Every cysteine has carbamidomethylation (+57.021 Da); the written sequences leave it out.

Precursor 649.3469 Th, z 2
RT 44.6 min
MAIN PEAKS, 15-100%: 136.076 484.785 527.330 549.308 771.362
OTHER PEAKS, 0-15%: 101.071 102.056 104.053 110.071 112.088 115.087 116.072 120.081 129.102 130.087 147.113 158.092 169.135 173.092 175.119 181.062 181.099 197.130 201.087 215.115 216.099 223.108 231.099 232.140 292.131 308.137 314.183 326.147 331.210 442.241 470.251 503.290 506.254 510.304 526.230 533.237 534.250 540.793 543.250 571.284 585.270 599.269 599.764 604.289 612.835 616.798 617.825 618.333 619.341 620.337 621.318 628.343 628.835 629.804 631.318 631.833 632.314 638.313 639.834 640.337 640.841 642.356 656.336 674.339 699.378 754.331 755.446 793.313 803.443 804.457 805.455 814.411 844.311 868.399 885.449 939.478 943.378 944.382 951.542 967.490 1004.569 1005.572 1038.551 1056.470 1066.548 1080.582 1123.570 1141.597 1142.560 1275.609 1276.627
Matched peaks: y1 +R = 175.119; y2 +G = 232.140; y3 +V = 331.210; y5 +PV = 527.330; y6 +D = 642.356; y7 +L = 755.446; y9++ +GR = 484.785; y10++ +E = 549.308; b2 +AE = 201.087; b5 +EGR = 543.250; b6 +L = 656.336; b7 +D = 771.362; b9 +PV = 967.490; b10 +V = 1066.548; b11 +G = 1123.570; y1-NH3 = 158.092; y2-NH3 = 215.115; y3-NH3 = 314.183; y5-NH3 = 510.304; y9-NH3 = 951.542; y10-NH3 = 1080.582; y10-NH3++ = 540.793; b5-NH3 = 526.230; b7-NH3 = 754.331; a2 = 173.092; a6 = 628.343; a10 = 1038.551; p-H2O++ = 640.337; p-NH3++ = 640.841; int(PV-CO) = 169.135; int(PV) = 197.130; int(GRLD) = 442.241; immonium E = 102.056; immonium R-NH3 = 112.088
Match: AEEGRLDPVVGR
Reliability: 0.99
PTMs: none
Molecular formula: C54H92N18O19
Monoisotopic mass: 1296.6786 Da
Explained intensity: 70%
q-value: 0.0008
Cleavage: one end was not made by the enzyme

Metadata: Digestion of the proteins employed trypsin. Mass spectrometer Orbitrap Exploris 480, fragmentation HCD.